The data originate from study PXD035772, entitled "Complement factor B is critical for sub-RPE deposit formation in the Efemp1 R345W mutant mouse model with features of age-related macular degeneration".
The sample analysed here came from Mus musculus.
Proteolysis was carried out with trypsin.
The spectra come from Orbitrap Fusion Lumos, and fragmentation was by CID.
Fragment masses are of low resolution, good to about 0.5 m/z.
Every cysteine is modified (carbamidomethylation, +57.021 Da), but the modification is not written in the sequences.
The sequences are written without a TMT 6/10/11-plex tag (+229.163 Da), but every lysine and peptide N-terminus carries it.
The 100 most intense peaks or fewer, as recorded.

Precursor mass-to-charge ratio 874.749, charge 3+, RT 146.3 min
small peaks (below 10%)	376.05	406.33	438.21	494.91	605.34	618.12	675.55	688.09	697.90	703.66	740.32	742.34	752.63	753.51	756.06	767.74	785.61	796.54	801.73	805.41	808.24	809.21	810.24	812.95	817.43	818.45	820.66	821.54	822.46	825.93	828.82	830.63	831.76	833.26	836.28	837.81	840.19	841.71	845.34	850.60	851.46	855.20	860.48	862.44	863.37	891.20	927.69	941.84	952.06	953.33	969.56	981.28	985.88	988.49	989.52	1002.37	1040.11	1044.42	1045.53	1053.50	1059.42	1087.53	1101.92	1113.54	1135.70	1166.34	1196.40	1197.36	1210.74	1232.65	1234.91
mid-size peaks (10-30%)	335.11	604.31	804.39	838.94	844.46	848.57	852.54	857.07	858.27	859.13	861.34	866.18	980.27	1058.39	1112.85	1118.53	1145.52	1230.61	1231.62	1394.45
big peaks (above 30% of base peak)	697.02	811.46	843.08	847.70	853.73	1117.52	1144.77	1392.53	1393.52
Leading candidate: NLM(ox)AEALEIPVTDHTYEDCR
Reliability: 99%
Modified residues: oxidation on M3
Monoisotopic mass: 2621.2304 Da
Share of listed intensity explained: 34%
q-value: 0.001
From protein: Lysophosphatidylcholine acyltransferase 2 (Lpcat2, Q8BYI6)
Protein positions: 308-327
Order not fixed by the main ion series: N1-M3, A4-E5, A6-L7, P10-V11, T12-D13, H14-T15, Y16-D18, C19-R20
Fragment annotation:
335.11	y2
742.34	y5
980.27	y7
1196.40	y9
1392.53	y11
697.02	y11++
753.51	y12++
604.31	b3
804.39	b5
988.49	b7
1117.52	b8
1230.61	b9
1144.77	b18++
812.95	b13-H2O++
605.34	b3 13C
805.41	b5 13C
981.28	y7 13C
989.52	b7 13C
1118.53	b8 13C
1197.36	y9 13C
1231.62	b9 13C
1393.52	y11 13C